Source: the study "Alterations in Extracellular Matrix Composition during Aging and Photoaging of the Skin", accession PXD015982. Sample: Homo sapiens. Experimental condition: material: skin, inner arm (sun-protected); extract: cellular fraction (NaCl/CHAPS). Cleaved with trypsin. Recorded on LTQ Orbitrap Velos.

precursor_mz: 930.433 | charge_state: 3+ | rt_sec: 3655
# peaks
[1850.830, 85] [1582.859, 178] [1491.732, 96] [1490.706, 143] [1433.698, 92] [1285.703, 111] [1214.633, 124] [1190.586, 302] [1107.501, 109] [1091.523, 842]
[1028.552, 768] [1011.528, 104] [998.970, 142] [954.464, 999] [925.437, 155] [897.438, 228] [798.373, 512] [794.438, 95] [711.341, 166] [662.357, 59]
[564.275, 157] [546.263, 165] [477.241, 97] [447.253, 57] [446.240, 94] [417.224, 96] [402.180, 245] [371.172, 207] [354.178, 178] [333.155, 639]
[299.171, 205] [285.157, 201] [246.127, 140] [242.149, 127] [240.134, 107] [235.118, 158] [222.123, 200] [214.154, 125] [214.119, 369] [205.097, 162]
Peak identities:
  205.097 b2
  214.154 int QL-CO
  242.149 int QL
  299.171 int GQL
  333.155 b3
  402.180 int TGGW
  446.240 b4
  477.241 y5
  546.263 y11²⁺
  564.275 y6
  711.341 y7
  798.373 y8
  897.438 y9
  925.437 y20²⁺
  954.464 y10
  998.970 y21²⁺
  1091.523 y11
  1190.586 y12
  1433.698 y14
  1490.706 y15
Peptide candidates:
#1 FGQLMSEFGGSGTGGWVHGVSFSASGSR [99%]
Modifications: none | Calculated mass: 2788.2664 Da | Matched intensity: 62% | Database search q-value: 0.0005 | From protein: Actin-related protein 2/3 complex subunit 1A (ARPC1A, Q92747) | Position in protein: 191-218 | Protein's organism: Homo sapiens | Precursor neutral mass: 2788.277 Da | Peptide ends: one end was not made by the enzyme